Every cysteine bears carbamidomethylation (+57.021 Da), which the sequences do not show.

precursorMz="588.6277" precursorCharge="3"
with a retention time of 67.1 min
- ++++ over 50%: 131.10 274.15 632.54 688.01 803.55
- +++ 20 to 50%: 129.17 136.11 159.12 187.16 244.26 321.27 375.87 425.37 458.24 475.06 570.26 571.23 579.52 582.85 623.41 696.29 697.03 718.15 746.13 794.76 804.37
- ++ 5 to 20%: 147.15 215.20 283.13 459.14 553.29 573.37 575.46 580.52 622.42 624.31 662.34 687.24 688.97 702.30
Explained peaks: y_1-H2O (129.17); a_2 (131.10); y_1 (147.15); b_2 (159.12); b_3 (274.15); y_3 (321.27); y_4 (458.24); y_5 (571.23); y_10++ (575.46); prec-H2O+++ (582.85); y_11++ (632.54); y_12++ (696.29); y_13++ (746.13); y_14++ (803.55)
Sequence: SADVQNALEQHLHSSK
Certainty: 0.99
Modified residues: none | Molecular formula: C73H118N24O27 | Calculated mass: 1762.8598 Da | Precursor error: +0.8 ppm | Bonds covered: 9 of 15 | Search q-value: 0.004 | Neutral mass: 1762.861 Da

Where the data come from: The protease used was trypsin. The experiment used HCD for fragmentation. Low-resolution MS/MS; allow 0.5 m/z on fragment masses.